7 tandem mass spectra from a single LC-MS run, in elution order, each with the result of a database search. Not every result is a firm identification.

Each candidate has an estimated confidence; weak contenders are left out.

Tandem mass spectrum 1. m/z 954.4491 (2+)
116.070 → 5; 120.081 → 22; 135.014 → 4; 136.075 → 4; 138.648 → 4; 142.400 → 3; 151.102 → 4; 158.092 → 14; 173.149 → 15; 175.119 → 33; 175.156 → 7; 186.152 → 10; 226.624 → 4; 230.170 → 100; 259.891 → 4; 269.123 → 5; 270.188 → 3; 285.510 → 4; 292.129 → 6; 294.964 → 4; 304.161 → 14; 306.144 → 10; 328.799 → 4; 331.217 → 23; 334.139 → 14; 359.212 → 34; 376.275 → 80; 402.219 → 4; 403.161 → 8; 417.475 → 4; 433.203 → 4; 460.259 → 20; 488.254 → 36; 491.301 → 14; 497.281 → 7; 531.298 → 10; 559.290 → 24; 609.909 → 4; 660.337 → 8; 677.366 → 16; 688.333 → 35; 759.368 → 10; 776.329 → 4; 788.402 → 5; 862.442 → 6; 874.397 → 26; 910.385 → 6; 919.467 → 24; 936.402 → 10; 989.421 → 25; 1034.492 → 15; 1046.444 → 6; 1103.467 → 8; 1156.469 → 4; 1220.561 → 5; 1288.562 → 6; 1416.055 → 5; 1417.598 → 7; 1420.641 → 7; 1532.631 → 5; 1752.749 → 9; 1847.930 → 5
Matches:
1. (tmt)-EEAEADDGGQGEDK(tmt) (confident)
PTMs: a TMT 6/10/11-plex tag on the N-terminus and a TMT 6/10/11-plex tag on K14; Chemical formula: C71[13C]8H124N18[15N]2O34; Intensity explained: 66%; Species: Homo sapiens; Measured neutral mass: 1906.884 Da
Peak assignments: 230.170: cleaved tag, 331.217: a1, 359.212: b1, 376.275: y1, 460.259: a2, 488.254: b2, 491.301: y2, 531.298: a3, 559.290: b3, 660.337: y4-NH3, 677.366: y4, 688.333: b4, 759.368: b5, 788.402: y5-NH3, 862.442: y6, 874.397: b6, 919.467: y7, 989.421: b7, 1034.492: y8, 1046.444: b8, 1103.467: b9, 1220.561: y10, 1417.598: b12, 1420.641: y12

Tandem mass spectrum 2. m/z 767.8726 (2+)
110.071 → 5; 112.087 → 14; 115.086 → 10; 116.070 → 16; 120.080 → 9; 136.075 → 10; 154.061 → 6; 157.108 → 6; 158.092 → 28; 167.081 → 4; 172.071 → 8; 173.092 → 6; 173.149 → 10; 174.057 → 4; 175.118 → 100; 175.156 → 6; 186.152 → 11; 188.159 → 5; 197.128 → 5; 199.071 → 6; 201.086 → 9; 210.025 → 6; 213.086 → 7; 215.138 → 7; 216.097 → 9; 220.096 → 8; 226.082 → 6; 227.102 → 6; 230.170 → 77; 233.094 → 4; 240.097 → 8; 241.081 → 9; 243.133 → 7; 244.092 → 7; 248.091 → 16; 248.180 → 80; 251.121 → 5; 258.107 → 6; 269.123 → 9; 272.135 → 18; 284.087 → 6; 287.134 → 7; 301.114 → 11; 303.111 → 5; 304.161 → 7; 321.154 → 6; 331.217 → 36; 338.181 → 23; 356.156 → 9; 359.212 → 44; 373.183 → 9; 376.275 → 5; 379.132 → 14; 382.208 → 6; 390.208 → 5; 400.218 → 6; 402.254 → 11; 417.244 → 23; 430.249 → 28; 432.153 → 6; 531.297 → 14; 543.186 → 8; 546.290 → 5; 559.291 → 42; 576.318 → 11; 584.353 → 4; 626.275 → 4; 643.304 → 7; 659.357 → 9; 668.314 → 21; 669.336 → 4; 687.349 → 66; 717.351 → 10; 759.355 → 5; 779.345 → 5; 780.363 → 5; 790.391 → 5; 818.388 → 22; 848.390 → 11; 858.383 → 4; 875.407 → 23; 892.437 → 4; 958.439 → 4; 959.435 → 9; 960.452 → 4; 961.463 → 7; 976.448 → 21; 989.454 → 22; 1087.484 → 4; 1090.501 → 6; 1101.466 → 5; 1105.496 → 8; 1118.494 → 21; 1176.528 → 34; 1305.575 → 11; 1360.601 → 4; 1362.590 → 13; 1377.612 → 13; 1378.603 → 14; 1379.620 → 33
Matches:
1. (tmt)-EAEQMGNELER (confident)
PTMs: a TMT 6/10/11-plex tag on the N-terminus; Chemical formula: C59[13C]4H104N17[15N]O24S; Intensity explained: 62%; Species: Homo sapiens; Measured neutral mass: 1533.731 Da
Peak assignments: 112.087: imm R-NH3, 157.108: y1-H2O, 158.092: y1-NH3, 172.071: internal GN, 173.092: internal AE-CO, 175.118: y1, 201.086: internal AE, 215.138: internal EL-CO, 216.097: internal NE-CO, 226.082: internal NE-H2O, 230.170: cleaved tag, 240.097: internal EQ-H2O, 243.133: internal EL, 244.092: internal NE, 258.107: internal EQ, 287.134: y2-NH3, 301.114: internal GNE, 303.111: internal MGN, 304.161: y2, 331.217: a1, 359.212: b1, 400.218: y3-NH3, 402.254: a2, 417.244: y3, 430.249: b2, 432.153: internal MGNE, 531.297: a3, 546.290: y4, 559.291: b3, 643.304: y5-NH3, 659.357: a4, 669.336: b4-H2O, 687.349: b4, 717.351: y6, 759.355: precursor-NH3^2, 790.391: a5, 818.388: b5, 848.390: y7, 858.383: b6-NH3, 875.407: b6, 958.439: y8-H2O, 961.463: a7, 976.448: y8, 989.454: b7, 1087.484: y9-H2O, 1090.501: a8, 1101.466: b8-NH3, 1105.496: y9, 1118.494: b8, 1176.528: y10

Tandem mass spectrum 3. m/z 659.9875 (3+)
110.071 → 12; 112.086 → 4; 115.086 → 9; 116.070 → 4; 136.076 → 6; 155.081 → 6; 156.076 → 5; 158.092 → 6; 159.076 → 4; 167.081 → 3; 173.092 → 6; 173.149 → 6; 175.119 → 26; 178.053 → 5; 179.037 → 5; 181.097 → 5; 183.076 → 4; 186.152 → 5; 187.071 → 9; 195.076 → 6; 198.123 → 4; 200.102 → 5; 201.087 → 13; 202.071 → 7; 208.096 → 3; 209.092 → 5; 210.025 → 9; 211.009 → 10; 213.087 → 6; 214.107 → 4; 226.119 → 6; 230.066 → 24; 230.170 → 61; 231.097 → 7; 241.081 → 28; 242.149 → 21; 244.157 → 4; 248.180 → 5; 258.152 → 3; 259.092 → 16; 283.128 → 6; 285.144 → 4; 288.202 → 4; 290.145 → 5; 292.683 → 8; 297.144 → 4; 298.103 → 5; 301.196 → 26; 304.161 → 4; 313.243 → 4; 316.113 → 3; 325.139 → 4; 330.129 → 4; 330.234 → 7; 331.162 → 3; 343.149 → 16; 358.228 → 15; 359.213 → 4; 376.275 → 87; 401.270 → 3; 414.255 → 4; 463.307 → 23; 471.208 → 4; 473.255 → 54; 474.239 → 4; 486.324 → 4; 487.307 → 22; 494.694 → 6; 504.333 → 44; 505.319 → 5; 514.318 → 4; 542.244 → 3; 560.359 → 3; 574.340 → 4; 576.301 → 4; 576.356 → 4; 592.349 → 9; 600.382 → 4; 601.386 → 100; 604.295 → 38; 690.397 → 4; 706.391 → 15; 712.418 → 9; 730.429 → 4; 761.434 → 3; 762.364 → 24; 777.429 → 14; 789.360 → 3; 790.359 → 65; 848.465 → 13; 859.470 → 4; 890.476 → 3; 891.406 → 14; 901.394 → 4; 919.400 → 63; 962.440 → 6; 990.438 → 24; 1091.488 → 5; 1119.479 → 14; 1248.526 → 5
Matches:
1. (tmt)-QDMGEEAEEEPQK(tmt) (confident)
PTMs: a TMT 6/10/11-plex tag on the N-terminus and a TMT 6/10/11-plex tag on K13; Chemical formula: C76[13C]8H134N18[15N]2O32S; Intensity explained: 67%; Species: Homo sapiens; Measured neutral mass: 1976.941 Da
Peak assignments: 159.076: internal GE-CO, 173.092: internal EA-CO, 183.076: internal EA-H2O, 187.071: internal GE, 198.123: internal PQ-CO, 201.087: internal EA, 226.119: internal PQ, 230.170: cleaved tag, 231.097: internal EE-CO, 241.081: internal EE-H2O, 244.157: y2-NH3^2, 259.092: internal EE, 292.683: y3-NH3^2, 298.103: internal GEE-H2O, 301.196: y3^2, 316.113: internal GEE, 330.129: internal EEA, 330.234: a1, 358.228: b1, 376.275: y1, 473.255: b2, 486.324: y2-H2O, 487.307: y2-NH3, 504.333: y2, 576.301: a3, 601.386: y3, 604.295: b3, 712.418: y4-H2O, 730.429: y4, 762.364: a5, 790.359: b5, 859.470: y5, 891.406: a6, 901.394: b6-H2O, 919.400: b6, 962.440: a7, 990.438: b7, 1091.488: a8, 1119.479: b8, 1248.526: b9

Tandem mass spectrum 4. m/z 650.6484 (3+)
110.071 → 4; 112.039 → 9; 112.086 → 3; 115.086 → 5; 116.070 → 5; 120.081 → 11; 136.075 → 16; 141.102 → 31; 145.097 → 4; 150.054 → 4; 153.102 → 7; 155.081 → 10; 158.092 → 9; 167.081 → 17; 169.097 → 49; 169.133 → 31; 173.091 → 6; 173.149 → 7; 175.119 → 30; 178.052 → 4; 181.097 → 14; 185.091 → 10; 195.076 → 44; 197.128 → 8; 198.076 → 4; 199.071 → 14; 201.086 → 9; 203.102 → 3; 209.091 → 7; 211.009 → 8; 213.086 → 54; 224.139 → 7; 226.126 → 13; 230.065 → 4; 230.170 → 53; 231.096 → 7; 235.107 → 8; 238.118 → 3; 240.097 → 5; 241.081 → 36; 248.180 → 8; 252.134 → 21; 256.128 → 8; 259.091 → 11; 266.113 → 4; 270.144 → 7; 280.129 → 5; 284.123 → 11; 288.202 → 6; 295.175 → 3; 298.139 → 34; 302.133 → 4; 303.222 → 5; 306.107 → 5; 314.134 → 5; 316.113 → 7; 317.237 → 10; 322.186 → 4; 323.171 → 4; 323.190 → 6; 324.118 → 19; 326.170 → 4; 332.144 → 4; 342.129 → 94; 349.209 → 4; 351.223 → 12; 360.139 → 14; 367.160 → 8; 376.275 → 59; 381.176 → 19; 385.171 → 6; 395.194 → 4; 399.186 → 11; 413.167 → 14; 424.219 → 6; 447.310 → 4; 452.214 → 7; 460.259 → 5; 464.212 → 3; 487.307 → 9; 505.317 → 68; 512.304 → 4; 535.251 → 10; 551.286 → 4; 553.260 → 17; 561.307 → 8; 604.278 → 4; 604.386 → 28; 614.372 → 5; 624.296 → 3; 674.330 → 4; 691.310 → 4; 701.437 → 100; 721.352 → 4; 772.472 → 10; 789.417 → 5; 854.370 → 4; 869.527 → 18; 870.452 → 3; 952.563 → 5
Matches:
1. (ac)-SETAPAETAT(ph)PAPVEK(tmt) (probable)
PTMs: acetylation on the N-terminus, phosphorylation on T10 and a TMT 6/10/11-plex tag on K16; Chemical formula: C78[13C]4H134N18[15N]O33P; Intensity explained: 47%; Species: Homo sapiens; Measured neutral mass: 1948.923 Da
Peak assignments: 230.170: cleaved tag, 231.096: a2, 241.081: b2-H2O, 252.134: internal TAP-H2O, 259.091: b2, 270.144: internal TAP, 280.129: internal PAE-H2O, 284.123: internal ETA-H2O, 298.139: internal PAE, 302.133: internal ETA, 326.170: internal PVE, 332.144: a3, 342.129: b3-H2O, 351.223: y4^2, 360.139: b3, 376.275: y1, 399.186: internal ETAP, 413.167: b4-H2O, 487.307: y2-H2O, 505.317: y2, 512.304: y8-H3PO4^2, 604.386: y3, 701.437: y4, 772.472: y5, 869.527: y6, 952.563: y7-H3PO4

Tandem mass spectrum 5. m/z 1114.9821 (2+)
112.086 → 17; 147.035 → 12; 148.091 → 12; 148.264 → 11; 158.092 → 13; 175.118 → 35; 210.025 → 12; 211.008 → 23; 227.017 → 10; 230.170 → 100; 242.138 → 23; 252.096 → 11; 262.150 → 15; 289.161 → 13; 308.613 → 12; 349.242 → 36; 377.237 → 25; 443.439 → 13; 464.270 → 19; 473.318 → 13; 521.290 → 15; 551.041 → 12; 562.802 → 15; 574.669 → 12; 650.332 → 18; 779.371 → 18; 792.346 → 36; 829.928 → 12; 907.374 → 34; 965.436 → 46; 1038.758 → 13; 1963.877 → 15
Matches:
1. (tmt)-FSGEEGEIEDDESGTENR (confident)
PTMs: a TMT 6/10/11-plex tag on the N-terminus; Chemical formula: C87[13C]4H138N23[15N]O41; Intensity explained: 63%; Species: Homo sapiens; Measured neutral mass: 2227.950 Da
Peak assignments: 112.086: imm R-NH3, 158.092: y1-NH3, 175.118: y1, 230.170: cleaved tag, 289.161: y2, 349.242: a1, 377.237: b1, 464.270: b2, 521.290: b3, 650.332: b4, 779.371: b5, 792.346: y7, 907.374: y8, 965.436: b7

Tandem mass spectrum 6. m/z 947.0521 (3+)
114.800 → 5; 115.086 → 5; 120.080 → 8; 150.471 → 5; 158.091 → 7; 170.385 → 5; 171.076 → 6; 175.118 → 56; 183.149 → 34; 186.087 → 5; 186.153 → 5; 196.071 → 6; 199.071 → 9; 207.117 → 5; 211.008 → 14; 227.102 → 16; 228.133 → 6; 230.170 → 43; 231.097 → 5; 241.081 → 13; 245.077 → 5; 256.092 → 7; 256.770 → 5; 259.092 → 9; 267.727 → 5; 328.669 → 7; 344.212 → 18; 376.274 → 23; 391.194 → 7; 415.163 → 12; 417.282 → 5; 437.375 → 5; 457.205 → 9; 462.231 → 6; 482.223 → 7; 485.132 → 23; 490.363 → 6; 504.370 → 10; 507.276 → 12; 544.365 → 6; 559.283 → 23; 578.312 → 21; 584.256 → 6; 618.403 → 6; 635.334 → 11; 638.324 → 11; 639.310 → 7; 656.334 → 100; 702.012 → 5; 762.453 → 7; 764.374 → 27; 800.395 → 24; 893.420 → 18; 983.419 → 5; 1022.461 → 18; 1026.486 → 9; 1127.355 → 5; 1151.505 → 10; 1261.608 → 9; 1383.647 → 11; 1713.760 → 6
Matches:
1. (tmt)-NYAGEEEEEGS(ph)GSSEGFDPPATDR (unlikely)
2. (tmt)-NYAGEEEEEGSGSS(ph)EGFDPPATDR (unlikely)
3. (tmt)-NYAGEEEEEGSGS(ph)SEGFDPPATDR (unlikely)
Species: Homo sapiens; Measured neutral mass: 2838.134 Da
Peak assignments, taking the likeliest candidate: 120.080: imm F, 158.091: y1-NH3, 175.118: y1, 230.170: cleaved tag, 231.097: internal EE-CO, 241.081: internal EE-H2O, 259.092: internal EE, 328.669: y6^2, 344.212: b1, 391.194: y3, 457.205: internal FDPP, 462.231: y4, 482.223: internal PPATD, 507.276: b2, 559.283: y5, 578.312: b3, 635.334: b4, 638.324: y6-H2O, 639.310: y6-NH3, 656.334: y6, 764.374: b5, 893.420: b6, 1022.461: b7, 1151.505: b8

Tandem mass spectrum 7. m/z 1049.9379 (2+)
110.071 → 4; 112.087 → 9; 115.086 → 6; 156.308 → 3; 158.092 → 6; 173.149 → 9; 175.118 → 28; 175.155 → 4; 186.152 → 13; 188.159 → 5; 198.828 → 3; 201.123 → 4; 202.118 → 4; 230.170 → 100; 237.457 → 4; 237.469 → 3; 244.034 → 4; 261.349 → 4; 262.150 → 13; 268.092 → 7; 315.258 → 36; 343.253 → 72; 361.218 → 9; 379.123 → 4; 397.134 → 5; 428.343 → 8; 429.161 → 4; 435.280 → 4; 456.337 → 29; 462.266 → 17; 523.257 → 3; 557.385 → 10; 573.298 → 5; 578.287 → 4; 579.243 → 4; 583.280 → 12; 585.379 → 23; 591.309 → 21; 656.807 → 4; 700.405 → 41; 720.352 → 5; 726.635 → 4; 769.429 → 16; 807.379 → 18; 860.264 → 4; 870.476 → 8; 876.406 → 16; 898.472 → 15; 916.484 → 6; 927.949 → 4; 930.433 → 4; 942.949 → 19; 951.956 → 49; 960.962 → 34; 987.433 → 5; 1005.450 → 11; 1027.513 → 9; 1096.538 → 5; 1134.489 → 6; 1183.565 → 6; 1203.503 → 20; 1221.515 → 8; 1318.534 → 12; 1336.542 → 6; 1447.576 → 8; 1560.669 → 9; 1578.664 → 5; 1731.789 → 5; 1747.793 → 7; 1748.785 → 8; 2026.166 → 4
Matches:
1. (tmt)-LLEDS(ph)EES(ph)SEETVSR (probable)
2. (tmt)-LLEDS(ph)EESS(ph)EETVSR (unlikely)
PTMs: a TMT 6/10/11-plex tag on the N-terminus, phosphorylation on S5 and phosphorylation on S8; Chemical formula: C76[13C]4H134N19[15N]O41P2; Intensity explained: 60%; Species: Homo sapiens; Measured neutral mass: 2097.861 Da
Peak assignments, taking the likeliest candidate: 112.087: imm R-NH3, 158.092: y1-NH3, 175.118: y1, 201.123: internal TV, 230.170: cleaved tag, 262.150: y2, 315.258: a1, 343.253: b1, 361.218: y3, 428.343: a2, 456.337: b2, 462.266: y4, 557.385: a3, 573.298: y5-H2O, 585.379: b3, 591.309: y5, 700.405: b4, 720.352: y6, 769.429: b5-H3PO4, 807.379: y7, 876.406: y8-H3PO4, 898.472: b6-H3PO4, 1005.450: y9-H3PO4, 1027.513: b7-H3PO4, 1134.489: y10-H3PO4

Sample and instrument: Sampled organism(s): Homo sapiens. Conditions of this sample: strain: KKU-055; material: biliary tract cancer cells; extract: whole proteome. Protein cleavage by trypsin. Which instrument? Q Exactive.